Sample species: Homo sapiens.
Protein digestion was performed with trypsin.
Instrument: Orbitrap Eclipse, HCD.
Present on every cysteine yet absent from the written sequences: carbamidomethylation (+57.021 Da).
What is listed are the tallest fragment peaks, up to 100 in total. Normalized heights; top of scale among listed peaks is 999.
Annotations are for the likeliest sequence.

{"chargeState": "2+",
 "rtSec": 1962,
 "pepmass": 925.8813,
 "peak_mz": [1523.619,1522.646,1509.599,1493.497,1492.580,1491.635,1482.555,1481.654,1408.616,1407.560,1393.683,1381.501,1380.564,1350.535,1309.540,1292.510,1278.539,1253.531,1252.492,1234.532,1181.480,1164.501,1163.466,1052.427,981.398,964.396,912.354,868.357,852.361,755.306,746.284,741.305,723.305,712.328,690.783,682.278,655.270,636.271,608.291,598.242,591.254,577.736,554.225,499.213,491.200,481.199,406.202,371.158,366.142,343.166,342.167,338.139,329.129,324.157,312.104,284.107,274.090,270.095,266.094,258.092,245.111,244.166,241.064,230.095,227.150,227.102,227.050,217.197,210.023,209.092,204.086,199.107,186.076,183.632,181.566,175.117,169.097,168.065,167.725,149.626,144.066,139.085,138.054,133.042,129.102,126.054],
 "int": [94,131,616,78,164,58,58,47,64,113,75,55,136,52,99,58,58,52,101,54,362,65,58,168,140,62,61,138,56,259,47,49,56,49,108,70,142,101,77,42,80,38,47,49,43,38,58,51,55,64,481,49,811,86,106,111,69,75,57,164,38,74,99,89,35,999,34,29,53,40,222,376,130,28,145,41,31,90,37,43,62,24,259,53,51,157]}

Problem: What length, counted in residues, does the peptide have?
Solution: It contains 17 residues.

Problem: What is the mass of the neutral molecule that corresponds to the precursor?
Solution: The calculation (m/z − 1.00728) × 2 returns 1849.748 Da.

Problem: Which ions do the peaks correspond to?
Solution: 245.111 -> y(2), 342.167 -> y(3), 1253.531 -> y(11), 1522.646 -> y(14), 258.092 -> b(2), 329.129 -> b(3), 598.242 -> b(6), 964.396 -> b(9), 1309.540 -> b(12), 655.270 -> b(12)++, 1380.564 -> b(13), 690.783 -> b(13)++, 1509.599 -> b(14), 755.306 -> b(14)++, 868.357 -> b(16)++, 227.102 -> y(2)-H2O, 324.157 -> y(3)-H2O, 1350.535 -> y(12)-H2O, 1407.560 -> y(13)-H2O, 1163.466 -> b(11)-NH3, 1292.510 -> b(12)-NH3, 682.278 -> b(13)-NH3++, 1492.580 -> b(14)-NH3, 746.284 -> b(14)-H2O++, 133.042 -> a(1), 230.095 -> a(2), 169.097 -> PA internal, 371.158 -> PGDT internal

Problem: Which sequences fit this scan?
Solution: CPAPGDTQHSEEAEPEP
Certainty: very strong